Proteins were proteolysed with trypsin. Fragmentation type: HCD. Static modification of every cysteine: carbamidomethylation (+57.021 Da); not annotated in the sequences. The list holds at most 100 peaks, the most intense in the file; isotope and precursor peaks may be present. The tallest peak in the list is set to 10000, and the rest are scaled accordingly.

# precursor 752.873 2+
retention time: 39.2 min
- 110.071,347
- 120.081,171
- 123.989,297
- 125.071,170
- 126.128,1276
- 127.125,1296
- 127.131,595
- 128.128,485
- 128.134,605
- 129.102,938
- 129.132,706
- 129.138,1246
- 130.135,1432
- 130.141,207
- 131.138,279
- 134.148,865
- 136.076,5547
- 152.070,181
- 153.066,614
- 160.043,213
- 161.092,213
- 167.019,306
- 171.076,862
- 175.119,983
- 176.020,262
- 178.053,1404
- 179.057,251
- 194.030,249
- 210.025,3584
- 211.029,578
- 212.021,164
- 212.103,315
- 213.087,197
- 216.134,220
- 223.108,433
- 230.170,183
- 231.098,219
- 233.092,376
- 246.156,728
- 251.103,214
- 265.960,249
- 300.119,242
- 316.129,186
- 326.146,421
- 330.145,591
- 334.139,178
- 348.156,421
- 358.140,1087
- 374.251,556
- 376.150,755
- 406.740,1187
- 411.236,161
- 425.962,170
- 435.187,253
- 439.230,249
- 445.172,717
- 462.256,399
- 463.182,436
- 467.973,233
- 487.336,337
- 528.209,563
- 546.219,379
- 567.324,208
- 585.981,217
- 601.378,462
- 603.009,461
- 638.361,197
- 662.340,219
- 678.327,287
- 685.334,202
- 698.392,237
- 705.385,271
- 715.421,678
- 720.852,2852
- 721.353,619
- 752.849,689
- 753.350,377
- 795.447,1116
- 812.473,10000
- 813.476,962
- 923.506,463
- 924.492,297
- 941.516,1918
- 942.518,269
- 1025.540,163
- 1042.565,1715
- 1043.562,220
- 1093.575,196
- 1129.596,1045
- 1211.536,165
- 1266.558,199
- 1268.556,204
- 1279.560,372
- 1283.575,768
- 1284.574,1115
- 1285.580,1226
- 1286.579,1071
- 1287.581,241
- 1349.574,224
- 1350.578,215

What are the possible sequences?
(-17.03)-QTYSTEPNNLKAR 0.99

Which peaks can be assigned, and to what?
812.473 → y(7)
136.076 → immonium Y
941.516 → y(8)
1042.565 → y(9)
406.740 → y(7)(2+)
795.447 → y(7)-NH3
358.140 → b(3)-H2O
1129.596 → y(10)
175.119 → y(1)
813.476 → y(7) iso1
376.150 → b(3)
246.156 → y(2)
445.172 → b(4)-H2O
715.421 → y(6)
374.251 → y(3)
923.506 → y(8)-H2O
601.378 → y(5)
463.182 → b(4)
223.108 → internal YS-CO
348.156 → a(3)
326.146 → internal PNN
462.256 → y(8)-H2O(2+)
546.219 → b(5)-H2O
233.092 → internal YS-H2O
487.336 → y(4)
212.103 → internal PN
924.492 → y(8)-NH3
942.518 → y(8) iso1
435.187 → a(4)
439.230 → internal PNNL
698.392 → y(6)-NH3
1043.562 → y(9) iso1
231.098 → internal TE
251.103 → internal YS
567.324 → internal PNNLK
213.087 → b(2)
638.361 → internal PNNLKA
1025.540 → y(9)-NH3

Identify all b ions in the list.
b2, b3 and b4.

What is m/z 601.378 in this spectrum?
That's y(5) at m/z 601.378, in other words the last 5 residues (NLKAR), charge 1+.

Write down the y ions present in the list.
y1, y2, y3, y4, y5, y6, y7, y8, y9 and y10.

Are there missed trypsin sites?
1 (after K11).